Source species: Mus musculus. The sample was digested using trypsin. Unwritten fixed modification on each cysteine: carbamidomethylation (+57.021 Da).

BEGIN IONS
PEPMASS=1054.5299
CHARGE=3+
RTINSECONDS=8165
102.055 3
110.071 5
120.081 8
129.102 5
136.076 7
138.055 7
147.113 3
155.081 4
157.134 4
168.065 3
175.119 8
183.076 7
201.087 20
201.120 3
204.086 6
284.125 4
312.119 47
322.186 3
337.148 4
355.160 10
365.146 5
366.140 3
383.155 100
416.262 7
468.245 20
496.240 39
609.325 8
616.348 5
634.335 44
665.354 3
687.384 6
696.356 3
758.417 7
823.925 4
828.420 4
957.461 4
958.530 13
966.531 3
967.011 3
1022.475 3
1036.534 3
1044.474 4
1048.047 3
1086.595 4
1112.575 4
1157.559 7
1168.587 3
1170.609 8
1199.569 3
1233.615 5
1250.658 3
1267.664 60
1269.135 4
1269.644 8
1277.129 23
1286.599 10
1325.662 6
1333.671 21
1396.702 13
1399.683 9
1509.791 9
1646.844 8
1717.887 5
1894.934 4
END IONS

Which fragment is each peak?
- 175.119: y1
- 416.262: y4
- 616.348: y6
- 687.384: y7
- 758.417: y8
- 958.530: y10
- 1170.609: y12
- 1267.664: y13
- 634.335: y13++
- 1396.702: y14
- 1509.791: y15
- 1646.844: y16
- 823.925: y16++
- 1717.887: y17
- 1048.047: y20++
- 1112.575: y21++
- 1233.615: y23++
- 1277.129: y24++
- 1333.671: y25++
- 183.076: b2
- 312.119: b3
- 383.155: b4
- 496.240: b5
- 609.325: b6
- 696.356: b7
- 1894.934: b17
- 365.146: b4-H2O
- 155.081: a2
- 284.125: a3
- 355.160: a4
- 468.245: a5
- 201.087: AE internal
- 322.186: LAH internal
- 102.055: imm E
- 110.071: imm H
- 136.076: imm Y

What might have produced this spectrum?
1. (-17.03)-QAEAILSNQEYTLAHLEPPDSLAAAEAGIR - secure, 99%

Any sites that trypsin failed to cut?
Missed sites: 0.

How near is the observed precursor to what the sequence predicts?
Against the calculated m/z of 1054.5298, the error is +0.1 ppm.